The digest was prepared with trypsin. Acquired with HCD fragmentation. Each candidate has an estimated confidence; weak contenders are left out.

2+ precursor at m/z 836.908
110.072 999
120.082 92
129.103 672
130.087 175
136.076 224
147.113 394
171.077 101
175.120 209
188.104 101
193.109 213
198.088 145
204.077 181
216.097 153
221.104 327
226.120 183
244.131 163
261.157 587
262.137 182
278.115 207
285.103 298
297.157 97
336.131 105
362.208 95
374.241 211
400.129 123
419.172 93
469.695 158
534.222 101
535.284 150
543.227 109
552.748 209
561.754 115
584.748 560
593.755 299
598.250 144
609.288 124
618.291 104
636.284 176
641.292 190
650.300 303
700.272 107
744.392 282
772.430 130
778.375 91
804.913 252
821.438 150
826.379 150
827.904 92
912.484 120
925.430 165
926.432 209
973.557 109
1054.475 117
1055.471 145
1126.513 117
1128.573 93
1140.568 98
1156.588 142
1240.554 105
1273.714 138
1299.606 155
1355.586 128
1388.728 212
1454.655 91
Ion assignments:
  147.113 y1
  261.157 y2
  374.241 y3
  973.557 y8
  1388.728 y13
  285.103 b2
  400.129 b3
  700.272 b7
  419.172 b8^2
  469.695 b9^2
  543.227 b10^2
  593.755 b11^2
  650.300 b12^2
  129.103 y1-18
  130.087 y1-17
  244.131 y2-17
  221.104 b2-64
  336.131 b3-64
  534.222 b10-18^2
  584.748 b11-18^2
  641.292 b12-18^2
  804.913 precursor-64^2
  827.904 precursor-18^2
  362.208 internal FTL
  110.072 imm. H
  120.082 imm. F
Putative peptide: HM(ox)DGSGVHTFTLINK, 0.99
Chemical formula: C72H113N21O23S | Calculated monoisotopic mass: 1671.8039 Da | Intensity explained: 55% | Bond coverage: 10 of 14